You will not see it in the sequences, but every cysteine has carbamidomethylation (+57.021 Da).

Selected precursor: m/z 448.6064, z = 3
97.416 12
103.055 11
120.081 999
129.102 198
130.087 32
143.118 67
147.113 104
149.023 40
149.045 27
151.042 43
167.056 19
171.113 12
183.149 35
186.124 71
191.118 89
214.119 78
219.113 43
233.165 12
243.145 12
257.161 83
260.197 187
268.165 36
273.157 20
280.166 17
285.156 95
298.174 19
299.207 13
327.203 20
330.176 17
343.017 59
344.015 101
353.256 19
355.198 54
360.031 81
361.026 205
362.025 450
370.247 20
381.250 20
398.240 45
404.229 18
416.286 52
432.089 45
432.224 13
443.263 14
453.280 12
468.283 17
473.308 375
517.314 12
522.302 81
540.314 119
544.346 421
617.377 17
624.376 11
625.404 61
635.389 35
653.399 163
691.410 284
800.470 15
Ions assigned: 147.11: y_1, 260.20: y_2, 416.29: y_4, 473.31: y_5, 544.35: y_6, 691.41: y_7, 186.12: b_2, 273.16: b_3, 540.31: b_6, 653.40: b_7, 327.20: b_7^2, 800.47: b_8, 129.10: y_1-H2O, 130.09: y_1-NH3, 522.30: b_6-H2O, 635.39: b_7-H2O, 625.40: a_7, 143.12: int. LG-CO, 171.11: int. LG, 191.12: int. FA-CO, 214.12: int. GGV, 219.11: int. FA, 268.17: int. PLG, 280.17: int. SPL-H2O, 285.16: int. AGGV, 298.17: int. SPL, 355.20: int. SPLG, 381.25: int. PLGL, 120.08: imm F
Call: GKSPLGLFAGGVLK
Chance of being right: 0.99
Molecular formula: C63H106N16O16
Matched intensity: 72%
Bonds covered: 9 of 13
Neutral mass: 1342.797 Da
Residues the ladder does not order: G1-K2, P4-G6, G11-V12

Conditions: The sample was taken from Nitrososphaera viennensis EN76. Sample details: strain: EN76; material: cells; treatment: copper limitation (TETA chelator); time: 13 days; extract: TRIzol protein extract. Digested with trypsin. Mass spectrometer used: Q Exactive Plus. Fragments with a clear isotope pattern were recalculated as singly charged ions.